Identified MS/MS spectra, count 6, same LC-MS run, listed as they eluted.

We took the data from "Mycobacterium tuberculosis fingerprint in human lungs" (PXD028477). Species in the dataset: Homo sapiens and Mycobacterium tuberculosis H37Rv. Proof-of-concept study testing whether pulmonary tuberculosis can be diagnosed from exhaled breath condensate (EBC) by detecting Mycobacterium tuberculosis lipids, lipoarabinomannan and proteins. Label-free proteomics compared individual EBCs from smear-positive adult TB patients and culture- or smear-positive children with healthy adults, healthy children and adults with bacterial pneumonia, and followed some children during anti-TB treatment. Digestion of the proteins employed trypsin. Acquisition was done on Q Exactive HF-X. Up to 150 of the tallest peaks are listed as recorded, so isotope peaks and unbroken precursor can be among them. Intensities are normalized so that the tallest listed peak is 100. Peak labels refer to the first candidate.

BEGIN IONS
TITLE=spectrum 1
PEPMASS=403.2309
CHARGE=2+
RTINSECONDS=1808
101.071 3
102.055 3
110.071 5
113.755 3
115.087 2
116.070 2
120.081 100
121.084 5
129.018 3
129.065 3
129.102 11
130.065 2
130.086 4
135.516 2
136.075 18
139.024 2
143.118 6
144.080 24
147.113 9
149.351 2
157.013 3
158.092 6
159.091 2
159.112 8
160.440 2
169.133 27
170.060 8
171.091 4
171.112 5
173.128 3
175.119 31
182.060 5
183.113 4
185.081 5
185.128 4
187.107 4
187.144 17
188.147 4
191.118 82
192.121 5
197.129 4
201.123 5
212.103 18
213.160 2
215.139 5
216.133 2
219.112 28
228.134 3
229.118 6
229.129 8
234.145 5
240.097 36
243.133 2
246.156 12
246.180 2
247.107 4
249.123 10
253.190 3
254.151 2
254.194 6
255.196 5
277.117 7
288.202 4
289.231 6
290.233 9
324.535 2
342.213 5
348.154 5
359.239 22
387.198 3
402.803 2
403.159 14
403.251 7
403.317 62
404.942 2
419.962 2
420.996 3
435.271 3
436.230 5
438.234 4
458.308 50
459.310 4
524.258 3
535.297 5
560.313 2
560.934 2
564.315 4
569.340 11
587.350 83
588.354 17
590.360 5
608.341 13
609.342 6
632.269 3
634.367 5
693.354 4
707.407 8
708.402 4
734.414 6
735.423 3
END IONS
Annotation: 102.055 is immonium E; 120.081 is immonium F; 121.084 is immonium F 13C; 158.092 is y1-NH3+; 175.119 is y1+; 185.128 is internal-IA; 191.118 is a2+; 192.121 is a2+ 13C; 201.123 is internal-EV-CO; 213.160 is internal-VI; 219.112 is b2+; 229.118 is internal-EV; 229.129 is y2-NH3+; 246.156 is y2+; 249.123 is internal-FE-CO; 277.117 is internal-FE; 342.213 is y3-NH3+; 348.154 is b3+; 359.239 is y3+; 458.308 is y4+; 459.310 is y4+ 13C; 560.313 is b5+; 569.340 is y5-H2O+; 587.350 is y5+; 588.354 is y5+ 13C; 734.414 is y6+; 735.423 is y6+ 13C
Match: AFEVIAR - 99%

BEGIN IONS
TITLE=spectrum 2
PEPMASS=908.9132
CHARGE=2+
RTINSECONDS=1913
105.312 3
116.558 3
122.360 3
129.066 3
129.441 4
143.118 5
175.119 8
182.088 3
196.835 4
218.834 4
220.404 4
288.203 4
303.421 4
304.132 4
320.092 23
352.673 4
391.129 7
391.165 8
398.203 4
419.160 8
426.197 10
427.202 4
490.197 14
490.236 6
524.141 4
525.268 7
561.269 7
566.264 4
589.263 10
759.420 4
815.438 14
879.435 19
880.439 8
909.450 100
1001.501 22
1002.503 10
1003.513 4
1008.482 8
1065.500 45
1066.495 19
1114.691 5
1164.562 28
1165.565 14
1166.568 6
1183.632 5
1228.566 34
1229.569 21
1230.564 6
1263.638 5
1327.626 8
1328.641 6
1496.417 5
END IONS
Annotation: 143.118 is a2+; 175.119 is y1+; 288.203 is y2+; 304.132 is internal-GM[+15.9949]V; 320.092 is internal-DGM[+15.9949]; 391.129 is internal-ADGM[+15.9949]; 419.160 is internal-DGM[+15.9949]V; 426.197 is b5-CH4SO+; 427.202 is b5-CH4SO+ 13C; 490.197 is b5+; 525.268 is b6-CH4SO+; 561.269 is a6+; 589.263 is b6+; 815.438 is y9-CH4SO+; 879.435 is y9+; 880.439 is y9+ 13C; 1001.501 is y11-CH4SO+; 1002.503 is y11-CH4SO+ 13C; 1003.513 is y11-CH4SO+ 13C2; 1008.482 is y10+; 1065.500 is y11+; 1066.495 is y11+ 13C; 1164.562 is y12-CH4SO+; 1165.565 is y12-CH4SO+ 13C; 1166.568 is y12-CH4SO+ 13C2; 1228.566 is y12+; 1229.569 is y12+ 13C; 1230.564 is y12+ 13C2; 1263.638 is y13-CH4SO+; 1327.626 is y13+
Match: VADGM[+15.9949]VYGEGSSGM[+15.9949]GVLR - 90%

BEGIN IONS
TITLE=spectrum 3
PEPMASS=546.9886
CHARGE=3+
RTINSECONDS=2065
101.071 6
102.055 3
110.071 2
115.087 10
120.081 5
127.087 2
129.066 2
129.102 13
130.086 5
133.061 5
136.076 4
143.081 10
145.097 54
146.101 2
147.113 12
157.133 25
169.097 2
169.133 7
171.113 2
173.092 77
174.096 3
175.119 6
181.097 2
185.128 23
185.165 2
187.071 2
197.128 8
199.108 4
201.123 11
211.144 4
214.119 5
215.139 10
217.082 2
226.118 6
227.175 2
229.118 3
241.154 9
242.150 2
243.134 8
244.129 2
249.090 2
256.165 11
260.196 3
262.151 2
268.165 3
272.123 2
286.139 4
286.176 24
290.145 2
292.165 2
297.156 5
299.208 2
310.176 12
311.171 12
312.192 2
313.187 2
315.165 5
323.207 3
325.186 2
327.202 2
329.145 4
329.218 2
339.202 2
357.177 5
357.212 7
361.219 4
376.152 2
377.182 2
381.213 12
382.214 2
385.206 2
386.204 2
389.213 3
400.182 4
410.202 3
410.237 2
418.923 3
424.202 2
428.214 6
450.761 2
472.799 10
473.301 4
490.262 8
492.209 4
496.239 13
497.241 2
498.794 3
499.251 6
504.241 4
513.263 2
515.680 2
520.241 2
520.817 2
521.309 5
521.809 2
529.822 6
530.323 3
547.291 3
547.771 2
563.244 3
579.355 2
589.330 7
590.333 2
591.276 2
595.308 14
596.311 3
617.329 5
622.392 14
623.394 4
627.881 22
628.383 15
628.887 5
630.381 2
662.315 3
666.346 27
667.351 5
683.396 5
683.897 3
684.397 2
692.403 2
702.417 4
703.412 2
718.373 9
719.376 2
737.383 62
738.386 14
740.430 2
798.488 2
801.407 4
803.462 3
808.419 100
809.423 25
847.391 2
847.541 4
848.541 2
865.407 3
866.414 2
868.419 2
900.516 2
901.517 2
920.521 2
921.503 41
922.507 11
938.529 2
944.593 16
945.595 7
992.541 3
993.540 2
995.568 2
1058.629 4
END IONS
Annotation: 102.055 is immonium E; 115.087 is a2+; 129.102 is y1-H2O+; 130.086 is y1-NH3+; 143.081 is b2+; 147.113 is y1+; 256.165 is b3+; 260.196 is y2+; 385.206 is b4+; 472.799 is y9++; 473.301 is y9++ 13C; 521.309 is y10-NH3++; 521.809 is y10-NH3++ 13C; 529.822 is y10++; 530.323 is y10++ 13C; 579.355 is y11++; 622.392 is y6+; 623.394 is y6+ 13C; 627.881 is y12++; 628.383 is y12++ 13C; 628.887 is y12++ 13C2; 683.396 is y13-H2O++; 683.897 is y13-H2O++ 13C; 684.397 is y13-H2O++ 13C2; 692.403 is y13++; 740.430 is y14-NH3++; 847.541 is y8+; 848.541 is y8+ 13C; 944.593 is y9+; 945.595 is y9+ 13C; 1058.629 is y10+
Match: AALEPVNPPKPPPAIK - 99%
Another precursor seems to contribute: TAIAAAVDAYK (2+), giving 173.092 is b2+; 286.176 is b3+; 310.176 is y2+; 357.212 is b4+; 381.213 is y3+; 496.239 is y4+; 595.308 is y5+; 666.346 is y6+; 737.383 is y7+; 808.419 is y8+; 921.503 is y9+; 992.541 is y10+

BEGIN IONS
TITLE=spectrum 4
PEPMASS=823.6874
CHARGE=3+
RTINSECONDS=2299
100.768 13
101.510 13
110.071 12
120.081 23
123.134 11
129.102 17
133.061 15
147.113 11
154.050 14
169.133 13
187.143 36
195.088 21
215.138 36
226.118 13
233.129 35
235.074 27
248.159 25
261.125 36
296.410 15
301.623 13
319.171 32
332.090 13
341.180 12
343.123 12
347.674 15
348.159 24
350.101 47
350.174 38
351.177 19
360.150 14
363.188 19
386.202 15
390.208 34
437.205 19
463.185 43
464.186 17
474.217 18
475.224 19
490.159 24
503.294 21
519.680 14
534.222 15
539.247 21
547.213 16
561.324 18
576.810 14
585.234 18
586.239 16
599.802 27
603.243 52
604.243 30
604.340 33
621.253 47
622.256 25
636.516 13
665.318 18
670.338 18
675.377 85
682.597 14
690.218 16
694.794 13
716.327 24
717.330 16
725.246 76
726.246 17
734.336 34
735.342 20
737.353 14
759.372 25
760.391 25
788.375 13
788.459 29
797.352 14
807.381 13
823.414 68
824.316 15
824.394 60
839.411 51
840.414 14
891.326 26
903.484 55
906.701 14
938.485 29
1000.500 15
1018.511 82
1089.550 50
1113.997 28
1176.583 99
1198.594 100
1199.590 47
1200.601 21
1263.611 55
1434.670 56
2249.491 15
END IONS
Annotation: 110.071 is immonium H; 129.102 is y1-H2O+; 147.113 is y1+; 195.088 is b2+; 248.159 is y2+; 363.188 is y3+; 519.680 is b10-H2O++; 561.324 is y5+; 599.802 is y10++; 725.246 is b7+; 726.246 is b7+ 13C; 839.411 is y7+; 840.414 is y7+ 13C; 891.326 is b9-H2O+; 938.485 is y8+; 1198.594 is y10+; 1199.590 is y10+ 13C; 1200.601 is y10+ 13C2
Match: GHNEGDDPSM[+15.9949]TNPYVYDVVDTK - 90%

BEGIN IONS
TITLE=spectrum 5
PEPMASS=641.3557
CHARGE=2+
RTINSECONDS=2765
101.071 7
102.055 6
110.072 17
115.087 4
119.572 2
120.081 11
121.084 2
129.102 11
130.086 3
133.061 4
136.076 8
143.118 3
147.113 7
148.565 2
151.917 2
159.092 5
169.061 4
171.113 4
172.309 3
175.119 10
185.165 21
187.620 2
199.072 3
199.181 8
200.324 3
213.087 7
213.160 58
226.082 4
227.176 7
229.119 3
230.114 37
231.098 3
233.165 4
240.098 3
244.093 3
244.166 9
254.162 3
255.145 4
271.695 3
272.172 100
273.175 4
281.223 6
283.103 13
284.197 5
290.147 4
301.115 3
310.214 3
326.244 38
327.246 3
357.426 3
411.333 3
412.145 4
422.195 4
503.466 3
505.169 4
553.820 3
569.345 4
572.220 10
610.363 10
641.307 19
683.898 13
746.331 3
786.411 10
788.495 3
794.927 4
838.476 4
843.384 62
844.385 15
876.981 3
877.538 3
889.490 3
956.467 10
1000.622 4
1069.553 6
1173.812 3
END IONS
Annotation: 102.055 is immonium E; 175.119 is y1+; 185.165 is a2+; 199.181 is internal-LL-CO; 213.087 is internal-DP; 213.160 is b2+; 227.176 is internal-LL; 231.098 is internal-ET; 254.162 is y2-H2O+; 255.145 is y2-NH3+; 272.172 is y2+; 273.175 is y2+ 13C; 326.244 is b3+; 327.246 is b3+ 13C; 422.195 is y7++; 572.220 is internal-PEETD; 746.331 is y6+; 843.384 is y7+; 844.385 is y7+ 13C; 956.467 is y8+; 1069.553 is y9+
Match: VLLLPEETDPR - 99%

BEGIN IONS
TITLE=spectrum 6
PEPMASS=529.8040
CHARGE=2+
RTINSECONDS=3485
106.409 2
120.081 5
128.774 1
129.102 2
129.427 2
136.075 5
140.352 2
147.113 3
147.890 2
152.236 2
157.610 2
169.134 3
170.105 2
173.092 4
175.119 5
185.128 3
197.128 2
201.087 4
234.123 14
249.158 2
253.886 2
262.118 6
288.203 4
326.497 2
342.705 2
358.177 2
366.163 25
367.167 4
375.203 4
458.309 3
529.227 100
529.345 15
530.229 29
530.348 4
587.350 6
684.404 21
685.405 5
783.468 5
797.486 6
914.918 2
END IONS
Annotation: 120.081 is immonium F; 175.119 is y1+; 234.123 is a2+; 262.118 is b2+; 288.203 is y2+; 342.705 is y6++; 358.177 is b3-NH3+; 375.203 is b3+; 458.309 is y4+; 587.350 is y5+; 684.404 is y6+; 685.405 is y6+ 13C; 797.486 is y7+
Match: NFLPELGLR - 99%